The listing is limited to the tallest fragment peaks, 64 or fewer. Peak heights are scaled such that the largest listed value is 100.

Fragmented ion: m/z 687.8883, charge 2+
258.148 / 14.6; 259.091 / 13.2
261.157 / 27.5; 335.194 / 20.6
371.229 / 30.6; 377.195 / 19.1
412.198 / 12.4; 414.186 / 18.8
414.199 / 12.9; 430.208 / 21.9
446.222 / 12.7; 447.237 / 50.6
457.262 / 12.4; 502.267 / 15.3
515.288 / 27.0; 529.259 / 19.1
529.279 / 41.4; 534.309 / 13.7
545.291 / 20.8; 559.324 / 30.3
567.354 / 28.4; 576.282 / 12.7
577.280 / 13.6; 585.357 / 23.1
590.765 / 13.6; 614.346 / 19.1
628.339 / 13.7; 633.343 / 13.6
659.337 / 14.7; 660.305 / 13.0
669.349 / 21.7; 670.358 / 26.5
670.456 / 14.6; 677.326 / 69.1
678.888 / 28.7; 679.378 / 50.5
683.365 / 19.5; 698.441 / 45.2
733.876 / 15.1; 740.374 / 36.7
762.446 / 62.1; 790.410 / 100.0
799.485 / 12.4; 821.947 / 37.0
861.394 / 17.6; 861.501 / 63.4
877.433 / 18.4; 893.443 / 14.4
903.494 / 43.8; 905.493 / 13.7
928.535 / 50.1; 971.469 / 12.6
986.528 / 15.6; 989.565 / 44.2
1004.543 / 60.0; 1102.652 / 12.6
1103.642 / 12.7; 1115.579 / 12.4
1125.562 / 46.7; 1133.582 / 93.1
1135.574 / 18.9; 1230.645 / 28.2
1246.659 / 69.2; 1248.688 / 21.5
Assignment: KIETLLTEWNK
Confidence: secure
Formula: C63H103N15O19
Precursor mass error: +4.8 ppm
Backbone bonds with an ion: 9 of 10
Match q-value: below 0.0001
Source protein: DmX-like protein 2 (DMXL2, Q8TDJ6)
Residues: 494-504
Species: Homo sapiens
Precursor neutral mass: 1373.762 Da
Residues the ladder does not order: N10-K11
Assigned peaks: 261.157: y2, 371.229: b3, 430.208: y3-NH3, 447.237: y3, 457.262: internal IETL, 567.354: b5-H2O, 576.282: y4, 585.357: b5, 660.305: y5-NH3, 677.326: y5, 678.888: p-H2O^2, 679.378: p-NH3^2, 698.441: b6, 790.410: y6, 799.485: b7, 903.494: y7, 928.535: b8, 986.528: y8-H2O, 1004.543: y8, 1115.579: y9-H2O, 1133.582: y9, 1246.659: y10
Probable second peptide in the scan: SSVLQVSVLQSTK/2 at m/z 688.40, with 335.194: y3, 614.346: b6, 861.501: y8, 989.565: y9, 1102.652: y10

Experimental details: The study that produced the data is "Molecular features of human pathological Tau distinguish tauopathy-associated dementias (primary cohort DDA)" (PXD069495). Sampled organism(s): Homo sapiens. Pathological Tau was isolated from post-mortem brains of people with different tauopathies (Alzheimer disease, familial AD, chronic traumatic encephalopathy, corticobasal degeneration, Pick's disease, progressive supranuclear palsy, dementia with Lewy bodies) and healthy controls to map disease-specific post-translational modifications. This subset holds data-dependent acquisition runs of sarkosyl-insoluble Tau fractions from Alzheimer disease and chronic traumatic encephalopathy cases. Proteins were subjected to digestion with trypsin. MS/MS acquired on timsTOF Pro.